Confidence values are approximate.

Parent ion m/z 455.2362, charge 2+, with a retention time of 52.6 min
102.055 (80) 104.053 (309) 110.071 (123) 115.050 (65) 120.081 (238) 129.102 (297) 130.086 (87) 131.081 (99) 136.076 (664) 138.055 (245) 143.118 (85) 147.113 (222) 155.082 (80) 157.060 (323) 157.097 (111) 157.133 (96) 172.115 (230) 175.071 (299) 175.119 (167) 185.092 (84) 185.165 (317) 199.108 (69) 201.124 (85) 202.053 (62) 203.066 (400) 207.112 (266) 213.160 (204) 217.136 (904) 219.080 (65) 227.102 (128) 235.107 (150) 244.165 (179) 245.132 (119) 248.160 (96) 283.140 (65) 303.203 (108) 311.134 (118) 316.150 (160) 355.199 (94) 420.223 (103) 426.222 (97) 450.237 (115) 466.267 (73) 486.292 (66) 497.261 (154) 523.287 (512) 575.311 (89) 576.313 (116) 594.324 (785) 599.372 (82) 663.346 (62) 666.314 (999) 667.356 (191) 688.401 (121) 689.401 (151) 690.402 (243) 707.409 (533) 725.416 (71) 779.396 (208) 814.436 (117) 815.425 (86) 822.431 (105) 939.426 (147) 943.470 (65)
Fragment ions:
ion	m/z
y1-H2O	129.102
y1-NH3	130.086
imm(Y)	136.076
y1	147.113
a2	175.071
b2	203.066
y3	303.203
b3	316.150
y4	466.267
y5	523.287
y6	594.324
y7	707.409
y8	822.431
Best hit: SDLAGYGVK
ID confidence: 99%
Molecular formula: C40H64N10O14 | Calculated mass: 908.4603 Da | Mass error: -2.7 ppm | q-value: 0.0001 | Measured neutral mass: 908.458 Da
Probable co-eluting peptide: YASPEFAVAHGGR, charge 3, m/z 454.56; its peaks: y1 175.119, b2 235.107, y4 426.222, y5 497.261, y8 814.436, y9 943.470

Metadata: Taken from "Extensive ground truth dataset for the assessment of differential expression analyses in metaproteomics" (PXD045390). Digestion protease: trypsin. The peptide ions were fragmented by HCD; the mass spectrometer was Orbitrap Exploris 480.